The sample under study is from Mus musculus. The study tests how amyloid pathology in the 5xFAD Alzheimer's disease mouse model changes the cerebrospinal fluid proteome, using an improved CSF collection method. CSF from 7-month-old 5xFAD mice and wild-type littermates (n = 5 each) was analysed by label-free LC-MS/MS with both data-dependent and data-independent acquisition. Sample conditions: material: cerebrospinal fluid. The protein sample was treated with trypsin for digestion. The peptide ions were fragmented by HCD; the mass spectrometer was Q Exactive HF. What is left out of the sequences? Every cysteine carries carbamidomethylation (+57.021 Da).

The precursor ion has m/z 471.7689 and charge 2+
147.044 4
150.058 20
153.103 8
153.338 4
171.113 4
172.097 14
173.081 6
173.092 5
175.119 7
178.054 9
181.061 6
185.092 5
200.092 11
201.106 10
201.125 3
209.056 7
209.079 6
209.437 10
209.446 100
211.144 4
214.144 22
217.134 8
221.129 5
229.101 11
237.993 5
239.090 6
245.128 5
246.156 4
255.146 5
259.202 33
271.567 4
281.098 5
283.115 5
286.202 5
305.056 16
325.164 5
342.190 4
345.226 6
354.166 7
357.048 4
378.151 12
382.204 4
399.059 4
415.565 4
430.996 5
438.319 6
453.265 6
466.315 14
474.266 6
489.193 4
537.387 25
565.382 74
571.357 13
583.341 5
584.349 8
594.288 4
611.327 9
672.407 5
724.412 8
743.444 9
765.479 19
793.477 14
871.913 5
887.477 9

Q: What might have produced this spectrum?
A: RPVIVPMM, 95%

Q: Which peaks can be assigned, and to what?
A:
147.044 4 unassigned
150.058 20 y1
153.103 8 unassigned
153.338 4 unassigned
171.113 4 unassigned
172.097 14 unassigned
173.081 6 unassigned
173.092 5 unassigned
175.119 7 unassigned
178.054 9 unassigned
181.061 6 unassigned
185.092 5 unassigned
200.092 11 unassigned
201.106 10 unassigned
201.125 3 unassigned
209.056 7 unassigned
209.079 6 unassigned
209.437 10 unassigned
209.446 100 unassigned
211.144 4 unassigned
214.144 22 unassigned
217.134 8 unassigned
221.129 5 unassigned
229.101 11 unassigned
237.993 5 unassigned
239.090 6 unassigned
245.128 5 unassigned
246.156 4 unassigned
255.146 5 unassigned
259.202 33 unassigned
271.567 4 unassigned
281.098 5 y2
283.115 5 unassigned
286.202 5 unassigned
305.056 16 unassigned
325.164 5 unassigned
342.190 4 unassigned
345.226 6 unassigned
354.166 7 unassigned
357.048 4 unassigned
378.151 12 y3
382.204 4 unassigned
399.059 4 unassigned
415.565 4 unassigned
430.996 5 unassigned
438.319 6 a4
453.265 6 unassigned
466.315 14 b4
474.266 6 unassigned
489.193 4 unassigned
537.387 25 a5
565.382 74 b5
571.357 13 unassigned
583.341 5 unassigned
584.349 8 unassigned
594.288 4 unassigned
611.327 9 unassigned
672.407 5 unassigned
724.412 8 unassigned
743.444 9 unassigned
765.479 19 a7
793.477 14 b7
871.913 5 unassigned
887.477 9 unassigned

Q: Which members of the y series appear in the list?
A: y1, y2 and y3.

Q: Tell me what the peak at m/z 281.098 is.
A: m/z 281.098 is y2: the last 2 residues (MM), charge 1+.

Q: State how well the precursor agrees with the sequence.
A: Expected m/z 471.7668; deviation +4.4 ppm.